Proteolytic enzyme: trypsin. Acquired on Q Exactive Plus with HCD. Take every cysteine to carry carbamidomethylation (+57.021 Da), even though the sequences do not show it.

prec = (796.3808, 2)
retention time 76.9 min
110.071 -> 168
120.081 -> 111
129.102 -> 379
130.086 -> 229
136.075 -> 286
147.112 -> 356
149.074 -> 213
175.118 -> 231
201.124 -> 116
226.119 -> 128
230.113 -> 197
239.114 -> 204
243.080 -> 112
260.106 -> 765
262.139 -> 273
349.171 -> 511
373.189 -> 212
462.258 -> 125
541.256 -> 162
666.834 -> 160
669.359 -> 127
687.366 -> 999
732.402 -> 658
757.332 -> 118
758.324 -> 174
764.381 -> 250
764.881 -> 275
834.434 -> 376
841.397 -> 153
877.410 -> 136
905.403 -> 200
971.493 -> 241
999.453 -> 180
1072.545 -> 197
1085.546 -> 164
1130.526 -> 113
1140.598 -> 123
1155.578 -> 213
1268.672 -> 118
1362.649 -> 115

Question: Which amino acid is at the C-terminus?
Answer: Residue: lysine (K).

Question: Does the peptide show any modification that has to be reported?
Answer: Yes - oxidation on M4.

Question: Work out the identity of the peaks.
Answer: 147.11 (y1 +K), 262.14 (y2 +D), 349.17 (y3 +S), 462.26 (y4 +I), 687.37 (y7 +PGA), 834.43 (y8 +F), 971.49 (y9 +H), 1072.55 (y10 +T), 666.83 (y12 2+ +IM(+15.99)), 260.11 (b2 +MQ), 373.19 (b3 +I), 758.32 (b6 +M(+15.99)TH), 905.40 (b7 +F), 129.10 (y1-H2O), 130.09 (y1-NH3), 669.36 (y7-H2O), 1155.58 (y11-CH4SO), 243.08 (b2-NH3), 841.40 (b7-CH4SO), 877.41 (a7), 764.38 (precursor-CH4SO 2+), 201.12 (int. IS), 226.12 (int. PGA), 239.11 (int. TH), 110.07 (immonium H), 120.08 (immonium F), 764.88 (precursor-CH4SO 2+ 13C)

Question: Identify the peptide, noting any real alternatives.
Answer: MQIM(+15.99)THFPGAISDK
Est. probability: 99%

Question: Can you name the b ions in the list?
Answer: b2, b3, b6 and b7.

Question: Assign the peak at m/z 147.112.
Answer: Peak at m/z 147.112, assigned y1: the last residue (K), charge 1+.